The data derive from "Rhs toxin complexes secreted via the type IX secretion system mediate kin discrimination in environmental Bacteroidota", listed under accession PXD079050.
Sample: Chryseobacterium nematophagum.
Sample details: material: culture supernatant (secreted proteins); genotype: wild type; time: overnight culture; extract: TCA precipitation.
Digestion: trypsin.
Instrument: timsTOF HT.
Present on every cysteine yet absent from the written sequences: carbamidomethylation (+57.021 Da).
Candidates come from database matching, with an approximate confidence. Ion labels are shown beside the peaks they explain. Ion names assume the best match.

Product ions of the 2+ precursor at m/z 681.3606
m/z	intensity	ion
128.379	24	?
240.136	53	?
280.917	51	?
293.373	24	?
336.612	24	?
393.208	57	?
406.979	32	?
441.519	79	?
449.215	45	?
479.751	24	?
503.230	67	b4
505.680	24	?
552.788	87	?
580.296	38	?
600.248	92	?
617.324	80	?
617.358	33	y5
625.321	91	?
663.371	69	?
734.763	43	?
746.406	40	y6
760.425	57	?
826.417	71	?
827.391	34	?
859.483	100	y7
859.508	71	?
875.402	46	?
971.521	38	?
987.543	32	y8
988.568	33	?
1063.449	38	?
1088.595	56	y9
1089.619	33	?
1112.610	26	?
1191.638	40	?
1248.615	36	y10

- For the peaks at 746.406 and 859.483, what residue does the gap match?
  The residue mass of leucine or isoleucine (L/I) is 113.084, which matches the gap of 113.077.

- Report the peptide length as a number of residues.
  It has 11 residues.

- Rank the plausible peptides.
  ICTQIEKDQVK
Confidence in the match: very high

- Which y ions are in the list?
  y5, y6, y7, y8, y9 and y10.

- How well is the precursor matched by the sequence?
  theoretical_mz=681.3583; error=+3.4 ppm.

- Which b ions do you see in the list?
  b4.